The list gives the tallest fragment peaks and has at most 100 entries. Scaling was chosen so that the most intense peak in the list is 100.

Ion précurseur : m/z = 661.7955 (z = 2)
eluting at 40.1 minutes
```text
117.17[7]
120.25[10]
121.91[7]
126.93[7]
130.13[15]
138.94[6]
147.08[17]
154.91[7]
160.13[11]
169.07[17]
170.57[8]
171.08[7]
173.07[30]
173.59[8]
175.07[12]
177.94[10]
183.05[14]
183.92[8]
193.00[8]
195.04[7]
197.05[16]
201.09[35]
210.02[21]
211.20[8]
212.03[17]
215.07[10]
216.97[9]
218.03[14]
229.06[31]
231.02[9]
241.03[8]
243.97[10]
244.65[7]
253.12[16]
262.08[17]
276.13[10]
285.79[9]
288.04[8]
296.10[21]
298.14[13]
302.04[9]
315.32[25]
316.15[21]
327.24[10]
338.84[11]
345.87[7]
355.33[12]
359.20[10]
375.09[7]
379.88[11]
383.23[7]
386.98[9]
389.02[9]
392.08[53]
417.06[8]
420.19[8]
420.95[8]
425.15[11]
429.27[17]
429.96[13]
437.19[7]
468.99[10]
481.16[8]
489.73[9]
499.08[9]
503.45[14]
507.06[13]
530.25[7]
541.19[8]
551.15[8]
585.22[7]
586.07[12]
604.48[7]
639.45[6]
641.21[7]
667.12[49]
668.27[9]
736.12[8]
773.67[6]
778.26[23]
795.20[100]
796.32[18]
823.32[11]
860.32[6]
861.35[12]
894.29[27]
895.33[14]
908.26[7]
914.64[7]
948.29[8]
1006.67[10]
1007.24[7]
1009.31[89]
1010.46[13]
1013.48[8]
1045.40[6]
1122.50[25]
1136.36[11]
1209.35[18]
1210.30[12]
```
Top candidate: LSLDVQC(cam)DGC(cam)R (confidence 0.99)
Calculated mass: 1321.5755 Da
Precursor error: +0.7 ppm
Residues the ladder does not order: G9-C10
Labelled peaks: 173.07 [a2] | 175.07 [y1] | 183.05 [b2-H2O] | 201.09 [b2] | 296.10 [b3-H2O] | 375.09 [y3-NH3] | 392.08 [y3] | 429.27 [b4] | 507.06 [y4] | 667.12 [y5] | 668.27 [y5 13C] | 795.20 [y6] | 796.32 [y6 13C] | 894.29 [y7] | 895.33 [y7 13C] | 1009.31 [y8] | 1010.46 [y8 13C] | 1122.50 [y9] | 1209.35 [y10] | 1210.30 [y10 13C]

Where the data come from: The digest was prepared with trypsin. Precursors were fragmented using HCD. Fragment masses are of low resolution, good to about 0.5 m/z.